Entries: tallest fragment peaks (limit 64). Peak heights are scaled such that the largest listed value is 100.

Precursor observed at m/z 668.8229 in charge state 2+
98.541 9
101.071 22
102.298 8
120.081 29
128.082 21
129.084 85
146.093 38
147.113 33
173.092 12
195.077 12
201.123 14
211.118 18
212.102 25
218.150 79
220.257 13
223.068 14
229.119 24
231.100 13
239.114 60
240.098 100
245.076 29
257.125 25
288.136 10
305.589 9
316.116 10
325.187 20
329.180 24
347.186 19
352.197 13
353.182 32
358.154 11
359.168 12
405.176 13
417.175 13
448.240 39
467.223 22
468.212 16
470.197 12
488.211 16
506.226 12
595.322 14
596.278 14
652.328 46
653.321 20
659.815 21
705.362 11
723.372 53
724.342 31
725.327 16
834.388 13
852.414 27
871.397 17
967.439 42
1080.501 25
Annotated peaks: 147.113: y1, 218.150: y2, 347.186: y3, 448.240: y4, 652.328: y6, 723.372: y7, 852.414: y8, 967.439: y9, 257.125: b2, 201.123: y2-NH3, 329.180: y3-H2O, 705.362: y7-H2O, 834.388: y8-H2O, 239.114: b2-H2O, 240.098: b2-NH3, 352.197: b3-H2O, 353.182: b3-NH3, 467.223: b4-H2O, 468.212: b4-NH3, 596.278: b5-H2O, 871.397: b8-H2O, 101.071: a1, 659.815: precursor-H2O++, 229.119: int LD, 245.076: int DE, 316.116: int DEA, 405.176: int EAGF, 120.081: immonium F
Call: QQLDEAGFTEAK (prob. 0.99)
Calculated mass: 1335.6307 Da
Precursor mass error: +0.4 ppm
Bonds covered: 9 of 11
Protein match: Nicotinate phosphoribosyltransferase (SP_1421, A0A0H2UQS6)
Neutral mass: 1335.631 Da
Residues whose order the peaks leave open: G7-F8

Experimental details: The specimen is from Streptococcus pneumoniae TIGR4. Conditions of this sample: strain: TIGR4; material: purified 70S ribosome; extract: in-gel trypsin digest, three gel slices. Protease for the digest: trypsin. Data acquired on Q Exactive HF.